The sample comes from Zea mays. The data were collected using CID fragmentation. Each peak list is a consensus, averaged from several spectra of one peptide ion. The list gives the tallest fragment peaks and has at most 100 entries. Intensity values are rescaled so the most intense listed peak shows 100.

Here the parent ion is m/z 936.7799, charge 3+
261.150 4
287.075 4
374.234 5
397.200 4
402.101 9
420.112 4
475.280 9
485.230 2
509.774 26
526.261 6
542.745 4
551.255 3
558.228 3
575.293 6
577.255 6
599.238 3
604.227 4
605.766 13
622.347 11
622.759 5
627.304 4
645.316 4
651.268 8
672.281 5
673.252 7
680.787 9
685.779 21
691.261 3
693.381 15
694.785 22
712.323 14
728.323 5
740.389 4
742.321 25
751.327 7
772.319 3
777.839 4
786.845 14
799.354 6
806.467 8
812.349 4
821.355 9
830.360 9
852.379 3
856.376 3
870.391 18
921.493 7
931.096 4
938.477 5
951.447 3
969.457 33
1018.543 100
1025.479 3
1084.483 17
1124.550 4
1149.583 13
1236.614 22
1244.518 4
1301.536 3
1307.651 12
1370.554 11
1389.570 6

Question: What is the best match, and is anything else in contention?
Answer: LPSPMGESAVDC[+57.0215]GSLASMPDIAFTIGGK [confident, 98%]

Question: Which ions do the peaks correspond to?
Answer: y_10+ (1018.543); b_10+ (969.457); y_10++ (509.774); y_12+ (1236.614); b_9+ (870.391); b_11+ (1084.483); y_7+ (693.381); b_7+ (712.323); y_11+ (1149.583); y_13+ (1307.651); b_14-H2O+ (1370.554); y_6+ (622.347); y_5+ (475.280); y_8+ (806.467); y_9+ (921.493); y_11++ (575.293); b_8+ (799.354); b_5+ (526.261); y_4+ (374.234); b_12+ (1244.518); y_3+ (261.150); DC[+57.0215]GS internal (420.112); y_13-H2O++ (645.316); PDIA internal (397.200); parent-NH3+++ (931.096); b_13+ (1301.536); b_9-H2O+ (852.379); b_10-H2O+ (951.447); PSPMGE internal (599.238)